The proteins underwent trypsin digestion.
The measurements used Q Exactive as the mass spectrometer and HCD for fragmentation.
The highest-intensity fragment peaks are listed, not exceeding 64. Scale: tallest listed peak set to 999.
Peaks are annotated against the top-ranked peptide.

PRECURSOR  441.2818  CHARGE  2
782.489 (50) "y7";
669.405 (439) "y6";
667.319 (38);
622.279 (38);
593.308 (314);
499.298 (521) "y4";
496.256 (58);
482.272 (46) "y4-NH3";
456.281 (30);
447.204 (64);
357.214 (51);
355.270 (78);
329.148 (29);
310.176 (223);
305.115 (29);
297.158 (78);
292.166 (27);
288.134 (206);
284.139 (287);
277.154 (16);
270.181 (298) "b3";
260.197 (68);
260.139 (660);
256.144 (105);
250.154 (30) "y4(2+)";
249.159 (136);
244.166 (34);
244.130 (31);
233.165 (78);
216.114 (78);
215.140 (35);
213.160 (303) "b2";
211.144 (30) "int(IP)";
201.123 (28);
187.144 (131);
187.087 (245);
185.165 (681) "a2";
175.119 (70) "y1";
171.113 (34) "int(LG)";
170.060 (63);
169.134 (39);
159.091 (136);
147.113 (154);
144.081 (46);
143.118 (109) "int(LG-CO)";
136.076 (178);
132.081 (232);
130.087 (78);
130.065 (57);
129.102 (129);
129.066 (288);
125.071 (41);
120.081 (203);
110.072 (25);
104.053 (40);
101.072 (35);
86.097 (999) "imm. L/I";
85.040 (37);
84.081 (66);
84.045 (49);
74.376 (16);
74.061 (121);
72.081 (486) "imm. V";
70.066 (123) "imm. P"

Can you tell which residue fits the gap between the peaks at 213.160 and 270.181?
Observed 57.021, residue mass 57.021, matched to glycine (G).

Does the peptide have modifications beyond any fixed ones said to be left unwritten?
The answer is no.

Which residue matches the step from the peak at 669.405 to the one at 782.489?
The spacing comes out at 113.084. That corresponds to leucine or isoleucine (L/I), residue mass 113.084.

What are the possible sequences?
1. VLGIPNLR (confidence 98%)